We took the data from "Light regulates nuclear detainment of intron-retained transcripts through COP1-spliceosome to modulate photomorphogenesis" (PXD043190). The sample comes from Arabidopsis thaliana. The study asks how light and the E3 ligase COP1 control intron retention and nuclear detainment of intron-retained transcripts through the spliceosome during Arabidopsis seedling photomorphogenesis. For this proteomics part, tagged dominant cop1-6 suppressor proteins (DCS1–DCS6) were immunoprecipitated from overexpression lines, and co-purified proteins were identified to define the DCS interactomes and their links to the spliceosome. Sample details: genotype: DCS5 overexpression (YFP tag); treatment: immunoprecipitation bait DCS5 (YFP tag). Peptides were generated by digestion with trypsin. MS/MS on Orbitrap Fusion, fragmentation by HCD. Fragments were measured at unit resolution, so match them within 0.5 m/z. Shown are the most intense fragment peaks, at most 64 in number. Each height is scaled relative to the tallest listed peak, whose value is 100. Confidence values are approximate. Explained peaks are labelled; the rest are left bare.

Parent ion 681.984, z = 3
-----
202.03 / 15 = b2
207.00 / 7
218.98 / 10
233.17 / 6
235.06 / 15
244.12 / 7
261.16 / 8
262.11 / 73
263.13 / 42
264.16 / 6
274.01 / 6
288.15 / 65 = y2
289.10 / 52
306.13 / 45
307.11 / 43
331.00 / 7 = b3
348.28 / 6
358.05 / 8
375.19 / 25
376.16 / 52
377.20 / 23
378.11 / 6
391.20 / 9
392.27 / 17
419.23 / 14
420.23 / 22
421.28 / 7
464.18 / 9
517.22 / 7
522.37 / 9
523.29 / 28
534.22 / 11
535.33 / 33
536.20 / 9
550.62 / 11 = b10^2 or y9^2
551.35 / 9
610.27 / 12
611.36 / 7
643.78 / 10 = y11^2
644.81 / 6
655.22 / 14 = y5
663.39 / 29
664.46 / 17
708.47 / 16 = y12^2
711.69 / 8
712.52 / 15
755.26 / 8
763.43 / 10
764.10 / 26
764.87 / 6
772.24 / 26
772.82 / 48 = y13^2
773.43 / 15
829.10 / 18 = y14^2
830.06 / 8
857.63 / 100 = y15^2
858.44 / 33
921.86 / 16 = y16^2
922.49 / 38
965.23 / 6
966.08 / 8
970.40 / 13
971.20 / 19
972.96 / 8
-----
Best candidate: NSEGIQEADRSSDGFYIR (confidence 0.99)
Elemental formula: C85H130N26O33; Calculated mass: 2042.9294 Da; Explained intensity: 25%; Bonds covered: 8 of 17; Measured neutral mass: 2042.930 Da; Specificity: one end was not made by the enzyme